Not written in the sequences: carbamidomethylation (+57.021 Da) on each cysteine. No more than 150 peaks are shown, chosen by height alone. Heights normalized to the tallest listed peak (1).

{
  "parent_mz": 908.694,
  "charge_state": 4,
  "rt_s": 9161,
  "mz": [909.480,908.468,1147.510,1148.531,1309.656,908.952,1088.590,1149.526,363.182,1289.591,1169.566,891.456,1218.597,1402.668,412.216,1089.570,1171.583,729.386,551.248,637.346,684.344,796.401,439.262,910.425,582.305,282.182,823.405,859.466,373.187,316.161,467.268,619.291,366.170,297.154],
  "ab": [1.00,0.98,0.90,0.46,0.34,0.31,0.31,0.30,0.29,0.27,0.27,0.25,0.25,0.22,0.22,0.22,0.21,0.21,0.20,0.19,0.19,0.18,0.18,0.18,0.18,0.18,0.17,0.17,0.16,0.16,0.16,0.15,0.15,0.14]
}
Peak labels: 363.182 is y3, 1147.510 is y10, 1289.591 is y12, 1402.668 is y13, 316.161 is b3, 729.386 is b7, 412.216 is internal-PVSQ
Ranked matches: {"AFPVSQVPGFATGDVSVQDAGAQLAAPLCEVADGMR": 0.60, "another sequence or form": 0.40}
Precursor neutral mass: 3630.747 Da

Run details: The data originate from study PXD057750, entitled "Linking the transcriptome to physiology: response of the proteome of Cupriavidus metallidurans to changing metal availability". Sample species: Cupriavidus metallidurans CH34. Experimental condition: medium: Tris-buffered mineral salt medium with sodium gluconate. Digestion enzyme: trypsin. Note that the data were acquired on Orbitrap Exploris 480 with HCD fragmentation.